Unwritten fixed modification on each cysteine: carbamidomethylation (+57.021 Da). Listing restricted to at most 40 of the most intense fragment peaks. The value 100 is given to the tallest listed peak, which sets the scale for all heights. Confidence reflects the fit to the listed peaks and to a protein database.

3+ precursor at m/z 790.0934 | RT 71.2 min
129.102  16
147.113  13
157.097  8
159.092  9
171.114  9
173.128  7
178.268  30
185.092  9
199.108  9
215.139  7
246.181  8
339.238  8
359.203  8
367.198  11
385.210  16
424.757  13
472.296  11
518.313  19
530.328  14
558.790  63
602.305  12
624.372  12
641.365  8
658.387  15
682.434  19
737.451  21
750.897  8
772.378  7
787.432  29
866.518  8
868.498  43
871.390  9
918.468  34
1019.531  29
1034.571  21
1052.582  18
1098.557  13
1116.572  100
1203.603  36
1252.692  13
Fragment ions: y1 +K 147.113; y2 +V 246.181; y5 +GNI 530.328; y6 +Q 658.387; y7 +E 787.432; y8 +M 918.468; y10 +PT 1116.572; y10++ 558.790; y11 +S 1203.603; y11++ 602.305; y14++ +PSL 750.897; b6 624.372; b7 +L 737.451; b8 +M 868.498; b10 +PS 1052.582; b12 +LS 1252.692; y1-H2O 129.102; y6-NH3 641.365; y7-H2O++ 385.210; y10-H2O 1098.557; b10-H2O 1034.571; internal PS-CO 157.097; internal PT-CO 171.114; internal PS 185.092; internal PT 199.108; internal PIK 339.238; internal KVLM 472.296; internal PIKVLM 682.434
Ranked matches:
- ADPIKVLMPSLSPTMEQGNIVK: 0.99
Molecular formula: C104H178N26O32S2
Share of listed intensity explained: 79%
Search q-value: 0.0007
Protein: Pyruvate dehydrogenase protein X component, mitochondrial (Pdhx, Q8BKZ9)
Location: 54-75
Organism: Mus musculus
Precursor neutral mass: 2367.258 Da
Order not shown by the fragments: A1-V6, P9-S10, P13-T14, G18-I20

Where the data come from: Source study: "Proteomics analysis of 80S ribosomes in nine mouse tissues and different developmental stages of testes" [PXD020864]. The material is from Mus musculus. Conditions of this sample: material: kidney; time: adult; extract: 80S ribosome (monosome) proteins. Proteins were cut into peptides with trypsin. Mass spectrometer Orbitrap Fusion Lumos, fragmentation HCD.